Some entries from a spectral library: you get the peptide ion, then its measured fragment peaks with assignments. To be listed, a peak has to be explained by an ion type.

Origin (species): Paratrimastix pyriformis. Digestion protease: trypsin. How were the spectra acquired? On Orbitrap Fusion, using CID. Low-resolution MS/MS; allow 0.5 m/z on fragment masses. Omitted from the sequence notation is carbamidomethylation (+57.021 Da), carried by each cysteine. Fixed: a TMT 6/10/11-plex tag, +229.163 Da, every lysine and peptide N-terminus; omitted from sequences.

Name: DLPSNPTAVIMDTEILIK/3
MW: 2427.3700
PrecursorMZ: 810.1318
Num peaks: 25
376.3 47 y1
377.3 9 y1 isotope
458.4 5 b2
472.5 4 y2-NH3
489.4 56 y2
490.4 13 y2 isotope
563.0 18 b9(2+)
602.4 23 y3
603.4 7 y3 isotope
619.5 13 b10(2+)
684.9 5 b11(2+)
715.6 14 y4
716.5 7 y4 isotope
756.4 8 b5
792.9 17 b13(2+)
844.6 4 y5
848.8 24 b14-H2O(2+)
857.5 20 b14(2+)
913.8 33 b15(2+)
971.0 100 b16(2+)
1025.8 7 b8
1027.4 63 b17(2+)
1124.7 8 b9
1237.9 7 b10
1238.9 5 b10 isotope
Probability correct: 99%

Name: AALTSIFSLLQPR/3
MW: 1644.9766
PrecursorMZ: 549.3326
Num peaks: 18
272.2 36 y2
393.6 12 b6(2+)
400.3 53 y3
467.4 29 b7(2+) or b3-H2O
501.8 12 b8-H2O(2+)
510.8 16 b8(2+)
513.2 62 y4
514.1 17 y4 isotope
531.2 27 y9(2+)
558.4 65 b9-H2O(2+) or a4
567.3 24 b9(2+)
624.0 100 b10(2+)
626.5 11 y5
655.4 13 b5-H2O
687.8 32 b11(2+)
713.4 21 y6
786.4 12 b6
1002.6 15 b8-H2O
Probability correct: 99%

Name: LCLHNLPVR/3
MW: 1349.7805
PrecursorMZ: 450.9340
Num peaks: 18
175.2 10 y1
354.3 3 y3-NH3
368.4 24 y6(2+) or b4-H2O(2+)
371.3 50 y3
372.3 5 y3 isotope
377.3 66 b4(2+)
434.4 98 b5(2+)
445.4 69 parent-H2O(3+)
484.3 37 y4
490.9 48 b6(2+)
503.3 18 b2
539.3 5 b7(2+)
581.4 5 y5-NH3
588.7 20 b8(2+)
598.4 100 y5
599.5 10 y5 isotope
616.5 58 b3
753.3 3 b4
Probability correct: 99%